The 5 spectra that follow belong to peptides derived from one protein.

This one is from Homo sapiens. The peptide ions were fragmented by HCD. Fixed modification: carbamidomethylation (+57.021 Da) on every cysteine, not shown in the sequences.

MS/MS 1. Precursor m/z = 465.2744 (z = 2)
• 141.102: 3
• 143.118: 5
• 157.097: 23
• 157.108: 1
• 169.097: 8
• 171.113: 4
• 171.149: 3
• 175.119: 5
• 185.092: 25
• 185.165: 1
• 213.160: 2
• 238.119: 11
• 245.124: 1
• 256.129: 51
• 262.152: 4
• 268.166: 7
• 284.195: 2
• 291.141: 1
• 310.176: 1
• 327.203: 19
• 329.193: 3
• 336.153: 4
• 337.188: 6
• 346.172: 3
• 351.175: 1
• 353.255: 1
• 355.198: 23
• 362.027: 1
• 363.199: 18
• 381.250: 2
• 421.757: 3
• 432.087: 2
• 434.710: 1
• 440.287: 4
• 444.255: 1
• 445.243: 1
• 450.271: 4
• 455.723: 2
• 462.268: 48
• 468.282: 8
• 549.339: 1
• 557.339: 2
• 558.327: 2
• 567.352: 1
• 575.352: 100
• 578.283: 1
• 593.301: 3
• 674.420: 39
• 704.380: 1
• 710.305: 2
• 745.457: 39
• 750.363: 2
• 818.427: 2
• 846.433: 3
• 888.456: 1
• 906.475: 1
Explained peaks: 141.102 (int. PA-28), 143.118 (int. AV-28), 157.097 (a2), 157.108 (y1-18), 169.097 (int. PA), 171.113 (int. AV), 175.119 (y1), 185.092 (b2), 185.165 (int. VL-28), 213.160 (int. VL), 238.119 (b3-18), 245.124 (y2-17), 256.129 (b3), 262.152 (y2), 268.166 (int. PAV), 284.195 (int. AVL), 327.203 (a4), 337.188 (b4-18), 346.172 (y3-17), 355.198 (b4), 363.199 (y3), 381.250 (int. PAVL), 421.757 (y8^2), 440.287 (a5), 444.255 (y4-18), 445.243 (y4-17), 450.271 (b5-18), 462.268 (y4), 468.282 (b5), 549.339 (b6-18), 557.339 (y5-18), 558.327 (y5-17), 567.352 (b6), 575.352 (y5), 674.420 (y6), 745.457 (y7)
Interpretation: SPAVLVTSR
Reliability: firm

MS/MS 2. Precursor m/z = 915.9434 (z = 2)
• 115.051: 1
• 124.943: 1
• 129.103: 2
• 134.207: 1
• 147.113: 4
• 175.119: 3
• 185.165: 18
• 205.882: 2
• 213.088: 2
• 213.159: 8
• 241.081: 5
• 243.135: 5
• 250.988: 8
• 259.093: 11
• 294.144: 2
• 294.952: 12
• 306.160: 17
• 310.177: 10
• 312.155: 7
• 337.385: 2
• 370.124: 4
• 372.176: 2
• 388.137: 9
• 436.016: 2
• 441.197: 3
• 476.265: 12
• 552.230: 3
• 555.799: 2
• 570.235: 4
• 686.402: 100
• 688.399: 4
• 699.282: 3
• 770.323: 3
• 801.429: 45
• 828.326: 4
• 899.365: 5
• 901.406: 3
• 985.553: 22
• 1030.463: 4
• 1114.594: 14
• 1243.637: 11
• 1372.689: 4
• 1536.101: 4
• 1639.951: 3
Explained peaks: 175.119 (y1), 213.088 (int. DP), 241.081 (int. EE-18), 243.135 (int. LE), 259.093 (int. EE), 306.160 (y2), 312.155 (b3-18), 370.124 (int. EEE-18), 372.176 (int. LEE), 388.137 (int. EEE), 441.197 (b4-18), 476.265 (y4), 570.235 (b5-18), 686.402 (y6), 699.282 (b6-18), 801.429 (y7), 828.326 (b7-18), 899.365 (b8-18), 985.553 (y9), 1030.463 (b9), 1114.594 (y10), 1243.637 (y11), 1372.689 (y12)
Interpretation: ESLEEEEALDPLGIMR
Reliability: firm

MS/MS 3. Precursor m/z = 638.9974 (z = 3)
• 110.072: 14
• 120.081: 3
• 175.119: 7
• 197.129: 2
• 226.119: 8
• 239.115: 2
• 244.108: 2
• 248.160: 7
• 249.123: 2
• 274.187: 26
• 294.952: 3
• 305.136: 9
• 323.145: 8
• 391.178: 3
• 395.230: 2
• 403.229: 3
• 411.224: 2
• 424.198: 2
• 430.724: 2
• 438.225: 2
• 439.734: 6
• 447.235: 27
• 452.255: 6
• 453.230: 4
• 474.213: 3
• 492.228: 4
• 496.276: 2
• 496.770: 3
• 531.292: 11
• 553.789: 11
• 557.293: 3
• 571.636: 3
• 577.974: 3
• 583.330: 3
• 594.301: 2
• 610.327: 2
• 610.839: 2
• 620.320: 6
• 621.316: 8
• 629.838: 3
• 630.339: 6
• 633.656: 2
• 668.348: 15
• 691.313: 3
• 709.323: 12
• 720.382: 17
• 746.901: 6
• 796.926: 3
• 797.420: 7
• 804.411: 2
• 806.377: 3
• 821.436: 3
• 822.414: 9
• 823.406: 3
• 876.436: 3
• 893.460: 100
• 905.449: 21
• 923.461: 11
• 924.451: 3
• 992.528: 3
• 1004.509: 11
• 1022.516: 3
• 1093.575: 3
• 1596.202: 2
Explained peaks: 110.072 (immonium H), 175.119 (y1), 197.129 (int. VP), 226.119 (int. PQ), 239.115 (int. HT), 274.187 (y2), 305.136 (b3-18), 323.145 (b3), 403.229 (y3), 424.198 (b4), 438.225 (y7-18^2), 447.235 (y7^2), 453.230 (b9-18^2), 496.770 (y8^2), 531.292 (y4), 594.301 (b6), 668.348 (y5), 691.313 (b7-18), 709.323 (b7), 796.926 (y14^2), 804.411 (b8-18), 822.414 (b8), 876.436 (y7-17), 893.460 (y7), 905.449 (b9-18), 923.461 (b9), 992.528 (y8), 1004.509 (b10-18), 1022.516 (b10), 1093.575 (y9)
Interpretation: NAHTGLDLTVPQHQEVR
Reliability: firm

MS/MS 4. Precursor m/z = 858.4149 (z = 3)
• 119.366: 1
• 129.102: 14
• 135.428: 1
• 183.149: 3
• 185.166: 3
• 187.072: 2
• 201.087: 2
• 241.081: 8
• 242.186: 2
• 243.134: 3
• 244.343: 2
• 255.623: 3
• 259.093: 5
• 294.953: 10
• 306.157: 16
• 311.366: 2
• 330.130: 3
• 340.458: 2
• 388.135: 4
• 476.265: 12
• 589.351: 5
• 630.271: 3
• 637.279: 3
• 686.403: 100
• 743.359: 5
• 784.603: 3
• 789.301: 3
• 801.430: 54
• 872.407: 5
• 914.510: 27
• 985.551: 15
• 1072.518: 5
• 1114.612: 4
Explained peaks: 187.072 (int. GE), 201.087 (int. AE), 241.081 (int. EE-18), 242.186 (b2), 243.134 (int. LE), 259.093 (int. EE), 306.157 (y2), 330.130 (int. AEE), 388.135 (int. EEE), 476.265 (y4), 589.351 (y5), 686.403 (y6), 743.359 (b7), 801.430 (y7), 872.407 (b8), 914.510 (y8), 985.551 (y9), 1072.518 (b10)
Interpretation: LKGEDAEESLEEEEALDPLGIMR
Reliability: firm

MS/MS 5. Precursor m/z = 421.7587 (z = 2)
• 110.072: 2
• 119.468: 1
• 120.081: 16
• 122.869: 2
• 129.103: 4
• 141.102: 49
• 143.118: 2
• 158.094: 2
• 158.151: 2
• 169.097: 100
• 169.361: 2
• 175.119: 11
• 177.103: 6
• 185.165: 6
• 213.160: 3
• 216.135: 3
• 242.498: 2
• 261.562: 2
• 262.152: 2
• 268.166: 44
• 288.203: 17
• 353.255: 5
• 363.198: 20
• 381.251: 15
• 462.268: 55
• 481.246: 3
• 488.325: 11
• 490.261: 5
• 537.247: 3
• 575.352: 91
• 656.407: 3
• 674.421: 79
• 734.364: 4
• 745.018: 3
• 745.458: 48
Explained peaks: 141.102 (a2), 158.094 (y1-17), 169.097 (b2), 175.119 (y1), 185.165 (int. VL-28), 213.160 (int. VL), 262.152 (y2), 268.166 (b3), 353.255 (a4), 363.198 (y3), 381.251 (b4), 462.268 (y4), 575.352 (y5), 656.407 (y6-18), 674.421 (y6), 745.458 (y7)
Interpretation: PAVLVTSR
Reliability: firm

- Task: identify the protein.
  HCLS1-binding protein 3 (HS1BP3, Q53T59).

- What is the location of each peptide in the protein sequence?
  SPAVLVTSR (3-11), PAVLVTSR (4-11), NAHTGLDLTVPQHQEVR (15-31), LKGEDAEESLEEEEALDPLGIMR (186-208), ESLEEEEALDPLGIMR (193-208).

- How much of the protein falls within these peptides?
  Residue count: 49 covered of 392 total (12%).